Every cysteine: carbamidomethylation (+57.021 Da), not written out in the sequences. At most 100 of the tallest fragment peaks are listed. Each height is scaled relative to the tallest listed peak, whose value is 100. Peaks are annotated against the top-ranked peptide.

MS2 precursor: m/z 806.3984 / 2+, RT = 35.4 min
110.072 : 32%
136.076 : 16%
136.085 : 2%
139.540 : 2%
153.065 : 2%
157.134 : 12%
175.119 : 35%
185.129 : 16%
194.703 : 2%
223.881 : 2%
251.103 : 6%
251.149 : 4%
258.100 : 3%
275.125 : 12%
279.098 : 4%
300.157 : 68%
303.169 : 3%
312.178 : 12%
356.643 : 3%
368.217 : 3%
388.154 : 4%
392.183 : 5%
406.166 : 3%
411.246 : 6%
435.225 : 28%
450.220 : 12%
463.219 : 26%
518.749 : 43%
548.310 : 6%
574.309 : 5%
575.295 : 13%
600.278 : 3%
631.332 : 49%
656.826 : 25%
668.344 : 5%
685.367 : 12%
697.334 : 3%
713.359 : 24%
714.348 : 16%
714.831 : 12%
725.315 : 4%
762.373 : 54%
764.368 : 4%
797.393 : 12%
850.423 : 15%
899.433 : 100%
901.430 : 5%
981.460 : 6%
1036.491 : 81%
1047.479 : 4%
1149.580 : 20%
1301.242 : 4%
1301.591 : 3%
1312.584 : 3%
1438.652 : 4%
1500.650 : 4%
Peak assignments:
175.119: y1
312.178: y2
411.246: y3
574.309: y4
631.332: y5
762.373: y6
899.433: y7
450.220: y7 2+
1036.491: y8
518.749: y8 2+
1149.580: y9
575.295: y9 2+
656.826: y10 2+
185.129: b2
300.157: b3
463.219: b4
713.359: b6
850.423: b7
981.460: b8
157.134: a2
435.225: a4
685.367: a6
797.393: prec-H2O 2+
251.103: internal DY-CO
251.149: internal IH
275.125: internal HH
279.098: internal DY
392.183: internal LDY
406.166: internal HHM
110.072: imm(H)
136.076: imm(Y)
Likeliest peptide: ALDYIHHMGYVHR [99%]
Mods: none
Calculated monoisotopic mass: 1610.7776 Da
Error: +2.9 ppm
Matched intensity: 88%
From protein: STE20-related kinase adapter protein alpha (STRADA, Q7RTN6)
Taxon: Homo sapiens
Observed mass: 1610.782 Da
Order not fixed by the main ion series: A1-L2

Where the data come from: Species: Homo sapiens. Proteins were digested with trypsin. Fragment ions were generated by HCD.